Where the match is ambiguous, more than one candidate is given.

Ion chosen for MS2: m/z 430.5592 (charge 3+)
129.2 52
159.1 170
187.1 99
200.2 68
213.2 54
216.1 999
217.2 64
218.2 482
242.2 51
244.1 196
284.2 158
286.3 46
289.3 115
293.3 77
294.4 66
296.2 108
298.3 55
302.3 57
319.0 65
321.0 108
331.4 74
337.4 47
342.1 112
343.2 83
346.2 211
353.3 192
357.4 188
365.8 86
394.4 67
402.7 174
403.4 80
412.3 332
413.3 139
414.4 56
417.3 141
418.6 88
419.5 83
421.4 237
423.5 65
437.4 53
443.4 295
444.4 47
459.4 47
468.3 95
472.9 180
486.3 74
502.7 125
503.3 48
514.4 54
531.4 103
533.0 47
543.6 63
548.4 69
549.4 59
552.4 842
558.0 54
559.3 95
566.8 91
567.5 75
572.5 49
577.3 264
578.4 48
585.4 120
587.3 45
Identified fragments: [(159.1, "a2"), (187.1, "b2"), (286.3, "b3"), (289.3, "y2"), (346.2, "y3"), (353.3, "y6++"), (357.4, "b7++"), (402.7, "y7++"), (417.3, "y4"), (459.4, "y8++"), (468.3, "b5-H2O"), (472.9, "b9++"), (486.3, "b5"), (502.7, "y9++"), (552.4, "y10++"), (559.3, "y5-H2O"), (577.3, "y5"), (578.4, "y5 isotope"), (585.4, "b6")]
Ranking:
1) SVVSIVQC(+57.02)AGNR (secure, 99%)
Mods: carbamidomethylation on C8
Precursor error: +0.0 ppm
Residues whose order the peaks leave open: S1-V2, N11-R12

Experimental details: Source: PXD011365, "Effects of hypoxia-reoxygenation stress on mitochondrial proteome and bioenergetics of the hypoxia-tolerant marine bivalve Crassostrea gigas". Derived from Magallana gigas. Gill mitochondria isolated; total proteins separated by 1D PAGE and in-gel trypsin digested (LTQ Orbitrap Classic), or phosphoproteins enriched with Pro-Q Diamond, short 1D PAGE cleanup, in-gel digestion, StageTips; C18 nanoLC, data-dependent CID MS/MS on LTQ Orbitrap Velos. Recorded for this sample: material: gill mitochondria; extract: phosphoprotein-enriched mitochondrial proteins. Digestion was done with trypsin. Fragment m/z values are accurate only to about 0.5.